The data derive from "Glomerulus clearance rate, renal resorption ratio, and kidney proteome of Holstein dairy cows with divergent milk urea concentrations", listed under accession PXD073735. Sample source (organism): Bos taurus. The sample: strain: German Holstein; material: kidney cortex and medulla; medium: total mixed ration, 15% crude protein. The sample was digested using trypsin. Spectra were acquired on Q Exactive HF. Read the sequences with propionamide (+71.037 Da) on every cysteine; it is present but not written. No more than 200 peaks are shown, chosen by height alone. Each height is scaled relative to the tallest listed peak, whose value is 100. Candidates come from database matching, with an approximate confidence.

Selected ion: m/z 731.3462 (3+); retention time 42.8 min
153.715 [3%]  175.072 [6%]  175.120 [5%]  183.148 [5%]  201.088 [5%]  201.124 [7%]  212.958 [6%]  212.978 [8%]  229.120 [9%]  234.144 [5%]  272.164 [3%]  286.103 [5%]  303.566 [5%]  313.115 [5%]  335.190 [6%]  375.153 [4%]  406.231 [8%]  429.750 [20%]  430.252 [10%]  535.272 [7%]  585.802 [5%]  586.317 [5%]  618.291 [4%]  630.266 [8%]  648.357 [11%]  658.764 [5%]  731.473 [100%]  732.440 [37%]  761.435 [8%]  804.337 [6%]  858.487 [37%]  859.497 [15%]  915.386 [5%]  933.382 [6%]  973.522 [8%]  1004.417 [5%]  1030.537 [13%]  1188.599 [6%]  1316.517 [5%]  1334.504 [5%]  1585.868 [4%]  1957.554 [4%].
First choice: SSEAKDGEEAGTGDPLLEATSK, 0.99
PTMs: none; Calculated mass: 2191.0128 Da; Precursor mass error: +1.8 ppm; Share of listed intensity explained: 47%; Species: Bos taurus
What each peak is:
b2 175.072
int. EA 201.088
y2 234.144
b3-H2O 286.103
y3 335.190
b4 375.153
y4 406.231
y8++ 429.750
y8++ 13C 430.252
y5 535.272
y12-H2O++ 585.802
y6 648.357
b14-H2O++ 658.764
y7 761.435
b8 804.337
y8 858.487
y8 13C 859.497
b9 933.382
y9 973.522
b10 1004.417
y10 1030.537
y12 1188.599
b14-H2O 1316.517